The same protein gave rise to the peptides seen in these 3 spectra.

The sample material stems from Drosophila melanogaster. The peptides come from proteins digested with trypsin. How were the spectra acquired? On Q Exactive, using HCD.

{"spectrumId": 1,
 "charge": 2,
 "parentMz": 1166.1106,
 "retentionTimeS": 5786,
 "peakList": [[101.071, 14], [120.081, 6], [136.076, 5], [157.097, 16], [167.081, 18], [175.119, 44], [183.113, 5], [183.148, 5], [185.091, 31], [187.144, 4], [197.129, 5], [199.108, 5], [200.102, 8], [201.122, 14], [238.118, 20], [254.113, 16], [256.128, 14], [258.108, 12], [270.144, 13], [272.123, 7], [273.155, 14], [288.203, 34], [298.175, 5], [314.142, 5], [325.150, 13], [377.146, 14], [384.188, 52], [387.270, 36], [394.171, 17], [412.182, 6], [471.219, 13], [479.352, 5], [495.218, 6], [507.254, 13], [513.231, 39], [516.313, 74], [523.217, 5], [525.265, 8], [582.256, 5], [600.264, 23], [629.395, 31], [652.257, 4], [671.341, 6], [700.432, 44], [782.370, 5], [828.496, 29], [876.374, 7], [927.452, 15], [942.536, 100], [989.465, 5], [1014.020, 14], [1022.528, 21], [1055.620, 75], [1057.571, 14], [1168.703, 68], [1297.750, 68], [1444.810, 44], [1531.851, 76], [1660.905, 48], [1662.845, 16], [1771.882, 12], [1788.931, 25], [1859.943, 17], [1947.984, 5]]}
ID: LSSPSAQESFELLNQAIEVLR
Reliability: confident, 99%
Interpreted peaks:
- y1, 175.119
- y2, 288.203
- y3, 387.270
- y4, 516.313
- y5, 629.395
- y6, 700.432
- y7, 828.496
- y8, 942.536
- y9, 1055.620
- y10, 1168.703
- y11, 1297.750
- y12, 1444.810
- y13, 1531.851
- y14, 1660.905
- y15, 1788.931
- y18^2, 1022.528
- b2, 201.122
- b7, 671.341
- y18-17^2, 1014.020
- b2-18, 183.113
- b3-18, 270.144
- b6-18, 525.265
- b8-18, 782.370
- internal SP-28, 157.097
- internal SP-18, 167.081
- internal SP, 185.091
- internal AQ, 200.102
- internal PSA-18, 238.118
- internal SSP-18, 254.113
- internal PSA, 256.128
- internal QE, 258.108
- internal SSP, 272.123
- internal PSAQ, 384.188
- internal PSAQE, 513.231
- internal PSAQES, 600.264
- imm(Q), 101.071
- imm(F), 120.081

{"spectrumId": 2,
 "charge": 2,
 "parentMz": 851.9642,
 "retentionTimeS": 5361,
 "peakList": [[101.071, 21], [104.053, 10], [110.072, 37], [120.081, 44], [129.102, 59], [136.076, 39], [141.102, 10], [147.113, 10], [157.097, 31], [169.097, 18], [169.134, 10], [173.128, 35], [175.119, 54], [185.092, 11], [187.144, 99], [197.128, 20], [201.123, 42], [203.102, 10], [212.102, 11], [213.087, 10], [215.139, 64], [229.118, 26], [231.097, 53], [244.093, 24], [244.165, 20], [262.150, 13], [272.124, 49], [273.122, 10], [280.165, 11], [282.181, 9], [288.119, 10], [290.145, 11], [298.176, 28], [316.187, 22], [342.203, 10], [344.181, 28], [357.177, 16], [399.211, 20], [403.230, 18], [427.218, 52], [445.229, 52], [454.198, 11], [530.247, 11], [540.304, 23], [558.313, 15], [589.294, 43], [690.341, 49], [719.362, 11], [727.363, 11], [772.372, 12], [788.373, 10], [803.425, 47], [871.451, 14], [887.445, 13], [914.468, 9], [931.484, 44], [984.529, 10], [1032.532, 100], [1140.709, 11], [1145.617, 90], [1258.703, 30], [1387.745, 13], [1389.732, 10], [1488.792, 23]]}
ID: TITEILTQLTGEIDR
Reliability: confident, 99%
Interpreted peaks:
- y1, 175.119
- y2, 290.145
- y3, 403.230
- y5, 589.294
- y6, 690.341
- y7, 803.425
- y8, 931.484
- y9, 1032.532
- y10, 1145.617
- y11, 1258.703
- y12, 1387.745
- y13, 1488.792
- b2, 215.139
- b3, 316.187
- b4, 445.229
- b5, 558.313
- y2-17, 273.122
- b2-18, 197.128
- b3-18, 298.176
- b4-18, 427.218
- b5-18, 540.304
- a2, 187.144
- internal ID-28, 201.123
- internal TE-28, 203.102
- internal TE-18, 213.087
- internal ID, 229.118
- internal TE, 231.097
- internal TGE, 288.119
- internal ITE, 344.181
- imm(Q), 101.071

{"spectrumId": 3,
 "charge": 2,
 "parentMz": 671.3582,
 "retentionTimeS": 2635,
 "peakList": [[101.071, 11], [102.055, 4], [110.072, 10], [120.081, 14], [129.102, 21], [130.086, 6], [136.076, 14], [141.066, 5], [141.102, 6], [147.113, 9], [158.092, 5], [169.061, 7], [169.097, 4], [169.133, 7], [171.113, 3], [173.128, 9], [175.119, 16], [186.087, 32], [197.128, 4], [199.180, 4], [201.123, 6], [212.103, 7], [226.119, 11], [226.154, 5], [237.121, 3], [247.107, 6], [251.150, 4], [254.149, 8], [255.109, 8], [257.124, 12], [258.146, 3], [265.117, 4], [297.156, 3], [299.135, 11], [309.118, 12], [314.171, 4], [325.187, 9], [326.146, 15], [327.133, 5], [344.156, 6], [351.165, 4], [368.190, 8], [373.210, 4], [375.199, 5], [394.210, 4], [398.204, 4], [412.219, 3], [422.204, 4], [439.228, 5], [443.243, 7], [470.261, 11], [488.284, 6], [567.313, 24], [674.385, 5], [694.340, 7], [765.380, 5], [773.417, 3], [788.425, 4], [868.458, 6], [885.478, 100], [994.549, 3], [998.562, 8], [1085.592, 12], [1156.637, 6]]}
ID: ANASLPNSVIAER
Reliability: confident, 99%
Interpreted peaks:
- y1, 175.119
- y3, 375.199
- y4, 488.284
- y6, 674.385
- y7, 788.425
- y8, 885.478
- y8^2, 443.243
- y9, 998.562
- y10, 1085.592
- y11, 1156.637
- b2, 186.087
- b3, 257.124
- b4, 344.156
- y8-17, 868.458
- b2-17, 169.061
- b4-18, 326.146
- b4-17, 327.133
- b5-18, 439.228
- a2, 158.092
- internal SL-28, 173.128
- internal SL, 201.123
- internal PN, 212.103
- internal PNS, 299.135
- internal IAE, 314.171
- internal LPN, 325.187
- internal PNSV, 398.204
- internal SLPN, 412.219
- imm(E), 102.055

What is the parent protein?
Nuclear pore complex protein Nup88 (mbo, Q9GYU8).

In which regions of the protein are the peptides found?
LSSPSAQESFELLNQAIEVLR (513-533), ANASLPNSVIAER (607-619), TITEILTQLTGEIDR (674-688).

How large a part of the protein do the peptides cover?
Coverage = 49/702 residues = 7%.